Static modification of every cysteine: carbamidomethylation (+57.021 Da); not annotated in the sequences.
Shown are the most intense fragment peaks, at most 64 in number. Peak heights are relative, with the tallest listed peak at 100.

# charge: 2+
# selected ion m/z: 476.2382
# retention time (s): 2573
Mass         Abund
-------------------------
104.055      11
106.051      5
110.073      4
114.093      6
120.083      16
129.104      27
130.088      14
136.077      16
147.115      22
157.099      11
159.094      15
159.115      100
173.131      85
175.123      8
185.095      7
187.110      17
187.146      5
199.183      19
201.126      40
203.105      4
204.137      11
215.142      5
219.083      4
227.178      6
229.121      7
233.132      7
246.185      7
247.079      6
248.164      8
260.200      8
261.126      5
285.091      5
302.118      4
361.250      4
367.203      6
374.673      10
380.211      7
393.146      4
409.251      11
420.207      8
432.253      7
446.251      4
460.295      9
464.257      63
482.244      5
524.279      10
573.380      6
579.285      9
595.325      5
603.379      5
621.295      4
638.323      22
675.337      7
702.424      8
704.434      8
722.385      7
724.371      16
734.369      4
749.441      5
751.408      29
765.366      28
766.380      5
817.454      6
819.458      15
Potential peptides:
#1 SVWDPYGK [0.99]
Chemical formula: C45H62N10O13
Theoretical neutral mass: 950.4498 Da
Explained intensity: 40%
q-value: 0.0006
Precursor neutral mass: 950.462 Da
Residues whose order the peaks leave open: S1-V2
Peak labels: 129.104 -> y1-H2O, 130.088 -> y1-NH3, 136.077 -> imm(Y), 147.115 -> y1, 159.094 -> imm(W), 159.115 -> a2, 187.110 -> b2, 204.137 -> y2, 367.203 -> y3, 374.673 -> y6-NH3++, 464.257 -> y4, 579.285 -> y5, 765.366 -> y6

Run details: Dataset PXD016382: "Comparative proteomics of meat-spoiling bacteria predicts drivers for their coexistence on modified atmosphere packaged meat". Experimental condition: material: bacterial cells; medium: meat simulation medium; time: exponential growth phase. Digestion was done with trypsin. Spectra from Q Exactive HF-X, fragmentation method HCD.